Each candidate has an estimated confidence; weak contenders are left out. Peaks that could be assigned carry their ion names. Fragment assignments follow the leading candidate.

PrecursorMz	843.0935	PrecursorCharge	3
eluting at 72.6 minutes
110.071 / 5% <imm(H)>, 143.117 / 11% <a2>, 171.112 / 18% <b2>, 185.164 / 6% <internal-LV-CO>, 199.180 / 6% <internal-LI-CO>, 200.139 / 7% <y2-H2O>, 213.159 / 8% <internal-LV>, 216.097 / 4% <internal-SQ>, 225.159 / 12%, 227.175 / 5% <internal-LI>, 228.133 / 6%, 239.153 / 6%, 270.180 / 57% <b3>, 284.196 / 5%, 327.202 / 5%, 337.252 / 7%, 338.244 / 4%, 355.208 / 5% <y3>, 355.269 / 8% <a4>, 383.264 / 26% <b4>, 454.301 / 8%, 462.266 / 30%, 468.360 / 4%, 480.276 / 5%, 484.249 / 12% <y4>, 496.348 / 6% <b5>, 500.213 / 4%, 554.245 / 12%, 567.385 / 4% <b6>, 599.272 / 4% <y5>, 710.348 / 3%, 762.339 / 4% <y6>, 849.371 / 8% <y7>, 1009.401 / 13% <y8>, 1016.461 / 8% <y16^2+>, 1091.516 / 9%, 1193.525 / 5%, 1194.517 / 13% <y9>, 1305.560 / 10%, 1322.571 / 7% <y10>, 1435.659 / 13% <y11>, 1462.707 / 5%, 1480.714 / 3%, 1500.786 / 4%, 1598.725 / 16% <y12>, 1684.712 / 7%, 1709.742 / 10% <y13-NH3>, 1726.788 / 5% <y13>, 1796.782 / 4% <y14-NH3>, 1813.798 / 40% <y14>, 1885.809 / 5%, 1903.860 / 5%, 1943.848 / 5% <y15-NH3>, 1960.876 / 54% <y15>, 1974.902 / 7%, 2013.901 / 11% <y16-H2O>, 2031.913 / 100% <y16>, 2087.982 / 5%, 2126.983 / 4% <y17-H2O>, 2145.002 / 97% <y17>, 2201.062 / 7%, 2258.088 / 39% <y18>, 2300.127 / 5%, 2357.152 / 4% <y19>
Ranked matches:
- GLVLIAFSQYLQK(cam)C(cam)SYDEHAK: 0.90
PTMs: carbamidomethylation on K13 and carbamidomethylation on C14 | Calculated monoisotopic mass: 2526.2577 Da | Precursor mass error: +0.4 ppm | Share of listed intensity explained: 77% | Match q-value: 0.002

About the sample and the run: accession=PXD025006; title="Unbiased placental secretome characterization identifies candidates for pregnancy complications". Species of origin: Mus musculus. Digested with trypsin. The mass spectrometer was Q Exactive.